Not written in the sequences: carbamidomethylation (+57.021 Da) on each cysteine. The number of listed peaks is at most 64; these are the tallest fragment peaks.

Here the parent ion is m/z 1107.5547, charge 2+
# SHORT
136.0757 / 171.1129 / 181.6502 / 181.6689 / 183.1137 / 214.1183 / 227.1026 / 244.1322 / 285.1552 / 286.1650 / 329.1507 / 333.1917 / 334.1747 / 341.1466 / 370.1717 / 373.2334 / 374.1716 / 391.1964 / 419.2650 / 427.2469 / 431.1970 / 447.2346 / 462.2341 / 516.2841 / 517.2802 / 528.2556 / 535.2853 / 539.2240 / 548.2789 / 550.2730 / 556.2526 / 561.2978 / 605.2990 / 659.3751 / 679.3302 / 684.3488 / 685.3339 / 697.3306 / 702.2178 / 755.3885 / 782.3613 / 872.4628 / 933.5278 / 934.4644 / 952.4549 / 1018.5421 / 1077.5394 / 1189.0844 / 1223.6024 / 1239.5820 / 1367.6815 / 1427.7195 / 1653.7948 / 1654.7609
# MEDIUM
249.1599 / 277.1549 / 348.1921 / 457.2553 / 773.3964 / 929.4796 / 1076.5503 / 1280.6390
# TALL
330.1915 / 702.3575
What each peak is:
333.1917,y2
447.2346,y3
548.2789,y4
605.2990,y5
702.3575,y6
773.3964,y7
872.4628,y8
929.4796,y9
1076.5503,y10
1223.6024,y11
1280.6390,y12
1427.7195,y13
1653.7948,y15
277.1549,b2
348.1921,b3
561.2978,b5
934.4644,b8
684.3488,y6-H2O
685.3339,y6-NH3
755.3885,y7-H2O
249.1599,a2
171.1129,AV internal
214.1183,VN internal
227.1026,PE internal
285.1552,AVN internal
334.1747,YAV internal
341.1466,NPE internal
370.1717,PGTN internal
374.1716,PEF internal
556.2526,PGTNW internal
136.0757,immonium Y
Top hit: LYAVNPEFGFFGVAPGTNWK
Probability: 0.99
Runners-up: none found
Chemical formula: C108H148N24O27
Intensity explained: 58%
Bonds covered: 15 of 19
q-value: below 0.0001
From protein: Phosphoenolpyruvate carboxykinase [GTP] (pckG, P9WIH3)
Protein's organism: Mycobacterium tuberculosis
Precursor neutral mass: 2213.095 Da

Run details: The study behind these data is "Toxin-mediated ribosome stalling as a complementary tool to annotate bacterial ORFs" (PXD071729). Organism: Mycobacterium tuberculosis H37Rv. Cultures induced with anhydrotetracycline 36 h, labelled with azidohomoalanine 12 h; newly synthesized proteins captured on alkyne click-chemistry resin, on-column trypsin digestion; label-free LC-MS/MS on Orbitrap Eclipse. Digestion was done with trypsin. Instrument for these spectra: Orbitrap Eclipse.